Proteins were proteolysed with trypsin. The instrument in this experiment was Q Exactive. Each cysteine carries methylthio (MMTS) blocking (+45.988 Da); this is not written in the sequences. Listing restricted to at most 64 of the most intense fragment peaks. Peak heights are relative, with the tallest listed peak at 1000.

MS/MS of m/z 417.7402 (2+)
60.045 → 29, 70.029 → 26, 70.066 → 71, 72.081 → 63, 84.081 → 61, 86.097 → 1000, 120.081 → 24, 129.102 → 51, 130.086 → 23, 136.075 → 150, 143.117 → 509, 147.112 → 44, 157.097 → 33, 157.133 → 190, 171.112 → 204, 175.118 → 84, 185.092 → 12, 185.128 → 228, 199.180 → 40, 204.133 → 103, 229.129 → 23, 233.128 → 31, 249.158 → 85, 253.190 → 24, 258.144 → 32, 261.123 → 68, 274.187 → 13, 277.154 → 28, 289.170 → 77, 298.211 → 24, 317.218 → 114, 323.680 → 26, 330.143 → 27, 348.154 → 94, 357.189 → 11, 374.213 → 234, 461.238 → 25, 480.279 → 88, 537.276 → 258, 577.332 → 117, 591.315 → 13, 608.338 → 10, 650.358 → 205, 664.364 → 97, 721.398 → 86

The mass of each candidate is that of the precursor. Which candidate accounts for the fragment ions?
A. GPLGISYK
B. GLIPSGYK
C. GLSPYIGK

Answer: C
b and y ions matched in the spectrum: 1 for A, 3 for B and 9 for C.

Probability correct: 0.99
Annotation: 60.045 -> imm(S) | 70.066 -> imm(P) | 84.081 -> imm(K-NH3) | 86.097 -> imm(L/I) | 129.102 -> y(1)-H2O | 130.086 -> y(1)-NH3 | 136.075 -> imm(Y) | 143.117 -> a(2) | 147.112 -> y(1) | 157.097 -> internal-SP-CO | 171.112 -> b(2) | 185.092 -> internal-SP | 204.133 -> y(2) | 233.128 -> internal-PY-CO | 249.158 -> internal-YI-CO | 258.144 -> b(3) | 261.123 -> internal-PY | 277.154 -> internal-YI | 289.170 -> y(5)++ | 317.218 -> y(3) | 323.680 -> y(6)-H2O++ | 330.143 -> internal-SPY-H2O | 348.154 -> internal-SPY | 461.238 -> internal-LSPY | 480.279 -> y(4) | 577.332 -> y(5) | 664.364 -> y(6)